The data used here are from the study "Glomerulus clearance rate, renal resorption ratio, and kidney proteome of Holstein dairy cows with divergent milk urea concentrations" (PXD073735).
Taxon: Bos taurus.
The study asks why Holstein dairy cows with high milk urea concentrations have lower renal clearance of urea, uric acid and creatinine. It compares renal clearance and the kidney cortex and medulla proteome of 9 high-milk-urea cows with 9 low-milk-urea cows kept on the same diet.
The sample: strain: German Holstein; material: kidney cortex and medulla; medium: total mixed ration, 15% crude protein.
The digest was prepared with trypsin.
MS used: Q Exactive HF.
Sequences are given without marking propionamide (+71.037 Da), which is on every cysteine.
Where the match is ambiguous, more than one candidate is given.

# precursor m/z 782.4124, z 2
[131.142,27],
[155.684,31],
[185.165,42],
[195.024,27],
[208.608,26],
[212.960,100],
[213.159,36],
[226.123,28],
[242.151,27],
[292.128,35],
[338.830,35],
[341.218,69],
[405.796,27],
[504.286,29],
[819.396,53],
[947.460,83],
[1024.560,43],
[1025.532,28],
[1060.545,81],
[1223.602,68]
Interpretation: VLQYLQQETQASR
Confidence in the match: 90%
Not ruled out: nothing close
PTMs: none; Molecular formula: C67H110N20O23; Monoisotopic mass: 1562.8053 Da; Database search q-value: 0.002; Neutral mass: 1562.810 Da; Order not shown by the fragments: V1-L2, Q7-R13
What each peak is: 185.165 [a2] | 213.159 [b2] | 242.151 [int. LQ] | 292.128 [int. QY] | 341.218 [b3] | 504.286 [b4] | 819.396 [y7] | 947.460 [y8] | 1060.545 [y9] | 1223.602 [y10]